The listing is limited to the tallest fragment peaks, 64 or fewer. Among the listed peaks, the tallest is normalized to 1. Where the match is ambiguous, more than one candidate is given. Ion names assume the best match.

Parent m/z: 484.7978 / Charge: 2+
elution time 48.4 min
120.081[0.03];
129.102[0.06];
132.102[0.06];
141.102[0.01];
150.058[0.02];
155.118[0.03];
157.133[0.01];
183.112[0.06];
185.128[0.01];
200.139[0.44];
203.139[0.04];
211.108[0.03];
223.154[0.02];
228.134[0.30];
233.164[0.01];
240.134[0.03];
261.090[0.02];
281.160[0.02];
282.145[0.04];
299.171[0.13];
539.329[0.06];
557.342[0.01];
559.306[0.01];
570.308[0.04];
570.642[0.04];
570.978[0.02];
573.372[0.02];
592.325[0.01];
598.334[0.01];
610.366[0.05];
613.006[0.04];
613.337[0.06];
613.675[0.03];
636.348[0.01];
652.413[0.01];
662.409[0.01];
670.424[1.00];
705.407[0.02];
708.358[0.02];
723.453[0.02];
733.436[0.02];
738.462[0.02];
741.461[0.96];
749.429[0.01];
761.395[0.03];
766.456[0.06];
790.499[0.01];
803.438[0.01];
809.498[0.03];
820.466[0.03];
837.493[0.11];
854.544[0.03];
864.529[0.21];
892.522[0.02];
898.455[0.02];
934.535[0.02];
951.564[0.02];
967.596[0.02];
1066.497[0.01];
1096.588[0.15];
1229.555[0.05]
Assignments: {"y_6": 670.42, "y_7": 741.46, "a_2": 200.14, "b_2": 228.13, "b_3": 299.17, "b_8": 837.49, "b_7": 766.46, "y_1": 132.10, "int(PRTLA)": 539.33, "b_3-NH3": 282.15, "y_2": 203.14, "b_2-NH3": 211.11, "b_8-NH3": 820.47, "y_8": 854.54, "a_8": 809.50, "a_7": 738.46, "y_7-H2O": 723.45, "b_3-H2O": 281.16, "y_5": 573.37, "b_7-NH3": 749.43, "y_6-H2O": 652.41, "b_6-NH3": 636.35, "y_2-H2O": 185.13}
Candidate sequences:
1. NLAPRTLAL: 99%
Modified residues: none
Calculated mass: 967.5815 Da
Intensity explained: 73%
Protein match: Tastin (TROAP, Q12815)
Protein's organism: Homo sapiens
Precursor neutral mass: 967.581 Da
Order not shown by the fragments: R5-L7

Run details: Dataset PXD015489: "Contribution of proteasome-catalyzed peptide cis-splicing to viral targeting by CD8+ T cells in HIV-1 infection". The biological source of the sample is Homo sapiens. Sample details: strain: C8166; material: T cell line cells; treatment: uninfected; extract: HLA class I-bound peptides (W6/32 immunoprecipitation). No protease step here; the peptides were measured undigested. MS/MS acquired on Orbitrap Fusion Lumos.